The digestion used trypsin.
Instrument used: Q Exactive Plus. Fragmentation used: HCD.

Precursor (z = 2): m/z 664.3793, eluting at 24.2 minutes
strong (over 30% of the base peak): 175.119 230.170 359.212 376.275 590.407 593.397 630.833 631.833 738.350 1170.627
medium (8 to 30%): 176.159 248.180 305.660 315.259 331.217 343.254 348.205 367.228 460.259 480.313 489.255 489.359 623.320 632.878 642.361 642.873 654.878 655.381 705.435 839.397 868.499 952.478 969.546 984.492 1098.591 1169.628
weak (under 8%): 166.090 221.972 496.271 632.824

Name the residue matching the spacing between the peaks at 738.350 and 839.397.
It works out to 101.047, which fits threonine (T) (residue mass 101.048).

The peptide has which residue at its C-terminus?
Lysine, i.e. K.

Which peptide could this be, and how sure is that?
1. (+229.16)-ETYDTLK(+229.16) - 0.99

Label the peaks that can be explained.
whole tag	230.170
a1	331.217
b1	359.212
y1	376.275
b2	460.259
y2	489.359
y3	590.407
b3	623.320
y4	705.435
b4	738.350
b5	839.397
y5	868.499
b6	952.478
y6	969.546